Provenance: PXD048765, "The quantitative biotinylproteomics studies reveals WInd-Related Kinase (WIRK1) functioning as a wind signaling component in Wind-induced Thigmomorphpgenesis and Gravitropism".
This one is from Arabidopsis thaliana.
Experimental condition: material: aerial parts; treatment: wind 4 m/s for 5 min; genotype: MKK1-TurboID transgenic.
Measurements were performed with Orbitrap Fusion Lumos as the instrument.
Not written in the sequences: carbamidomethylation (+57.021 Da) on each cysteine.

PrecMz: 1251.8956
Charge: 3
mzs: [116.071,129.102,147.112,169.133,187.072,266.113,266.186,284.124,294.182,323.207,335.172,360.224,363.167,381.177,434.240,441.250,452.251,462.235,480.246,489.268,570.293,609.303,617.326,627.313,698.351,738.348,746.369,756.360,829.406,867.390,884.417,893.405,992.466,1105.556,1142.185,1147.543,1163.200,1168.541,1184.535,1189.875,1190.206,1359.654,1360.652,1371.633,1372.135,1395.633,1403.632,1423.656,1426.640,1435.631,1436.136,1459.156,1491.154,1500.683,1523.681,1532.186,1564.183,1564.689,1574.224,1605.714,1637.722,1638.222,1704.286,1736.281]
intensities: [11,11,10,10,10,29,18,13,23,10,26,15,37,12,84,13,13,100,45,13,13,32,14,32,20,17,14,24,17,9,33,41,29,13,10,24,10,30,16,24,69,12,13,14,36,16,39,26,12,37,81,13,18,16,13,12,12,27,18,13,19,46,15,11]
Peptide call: EGPPVFEQPEM[Oxidation]TYEKLM[Oxidation]EYGNM[Oxidation]LVM[Oxidation]EQENVK
Assignment confidence: very high, 99%
Matched intensity: 74%; Protein: Ribulose bisphosphate carboxylase/oxygenase activase, chloroplastic (RCA, P10896); Protein's organism: Arabidopsis thaliana; Observed mass: 3752.665 Da
Marked peaks:
  147.112 y1
  360.224 y3
  489.268 y4
  617.326 y5
  746.369 y6
  893.405 y7
  992.466 y8
  1105.556 y9
  1423.656 y12
  1435.631 y23++
  1564.183 y25++
  1637.722 y26++
  1189.875 y29+++
  187.072 b2
  284.124 b3
  381.177 b4
  480.246 b5
  627.313 b6
  756.360 b7
  884.417 b8
  129.102 y1-H2O
  829.406 y7-CH4SO
  1359.654 y12-CH4SO
  1403.632 y23-CH4SO++
  1426.640 y23-H2O++
  1491.154 y24-NH3++
  1532.186 y25-CH4SO++
  1605.714 y26-CH4SO++
  266.113 b3-H2O
  363.167 b4-H2O
  462.235 b5-H2O
  609.303 b6-H2O
  738.348 b7-H2O
  867.390 b8-NH3
  452.251 a5
  294.182 int(PPV)
  441.250 int(PPVF)
  570.293 int(PPVFE)
  698.351 int(PPVFEQ)
  1190.206 y29+++ isotope
  1360.652 y12-CH4SO isotope
  1436.136 y23++ isotope
  1564.689 y25++ isotope
  1638.222 y26++ isotope